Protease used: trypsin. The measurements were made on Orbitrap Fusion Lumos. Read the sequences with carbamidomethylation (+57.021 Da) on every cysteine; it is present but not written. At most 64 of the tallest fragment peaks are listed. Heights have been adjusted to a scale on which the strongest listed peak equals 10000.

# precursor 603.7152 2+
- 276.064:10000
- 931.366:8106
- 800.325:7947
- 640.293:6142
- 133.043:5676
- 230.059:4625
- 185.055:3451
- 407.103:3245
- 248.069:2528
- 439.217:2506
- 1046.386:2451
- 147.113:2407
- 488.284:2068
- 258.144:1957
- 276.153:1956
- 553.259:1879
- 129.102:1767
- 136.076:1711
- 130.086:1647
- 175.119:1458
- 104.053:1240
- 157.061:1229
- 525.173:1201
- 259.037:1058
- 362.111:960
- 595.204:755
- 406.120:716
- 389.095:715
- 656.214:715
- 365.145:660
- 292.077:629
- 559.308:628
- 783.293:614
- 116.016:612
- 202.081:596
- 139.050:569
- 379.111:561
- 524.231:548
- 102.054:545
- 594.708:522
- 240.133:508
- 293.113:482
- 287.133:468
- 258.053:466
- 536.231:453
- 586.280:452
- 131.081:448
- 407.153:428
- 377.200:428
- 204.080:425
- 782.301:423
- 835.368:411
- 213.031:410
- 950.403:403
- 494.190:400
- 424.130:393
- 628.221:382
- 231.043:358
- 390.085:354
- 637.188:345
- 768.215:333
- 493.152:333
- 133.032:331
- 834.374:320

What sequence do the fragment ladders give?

The 2+ precursor at m/z 603.7152 corresponds to a neutral mass of 1205.416 Da.

y series read C-terminus first; origin at water plus a proton (19.018):
y1 147.113: +128.095 = K
y2 276.153: +129.040 = E
y3 439.217: +163.064 = Y
y4 553.259: +114.042 = N
y5 640.293: +87.034 = S
y6 800.325: +160.032 = C(+57.02)
y7 931.366: +131.041 = M
y8 1046.386: +115.020 = D
Gap from the last y ion to MH+: 160.04 = C(+57.02)

b ladder, starting at 1.007 for a proton, read from the N-terminus:
b2 276.064: +275.057 = a gap consistent with C(+57.02) + D
b3 407.103: +131.039 = M
b 768.215: +361.112 = residues left unassigned
MH+ - H2O - last b ion: 420.20 = residues left unassigned

It matches CDMCSNYEK, which is 1205.415 Da by calculation.

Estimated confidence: 0.99
Fragment matches:
ion	m/z
immonium E	102.054
immonium M	104.053
y1-H2O	129.102
y1-NH3	130.086
a1	133.043
immonium Y	136.076
y1	147.113
internal SN	202.081
a2	248.069
b2-H2O	258.053
y2-H2O	258.144
b2	276.064
y2	276.153
internal MC	292.077
internal YE	293.113
internal CSN	362.111
internal SNY	365.145
a3	379.111
b3-H2O	389.095
b3	407.103
internal NYE	407.153
y3	439.217
internal MCSN	493.152
internal SNYE	494.190
internal CSNY	525.173
y4-NH3	536.231
y4	553.259
parent-H2O++	594.708
parent-NH3++	595.204
y5	640.293
b6	768.215
y6-H2O	782.301
y6-NH3	783.293
y6	800.325
y7	931.366
y8	1046.386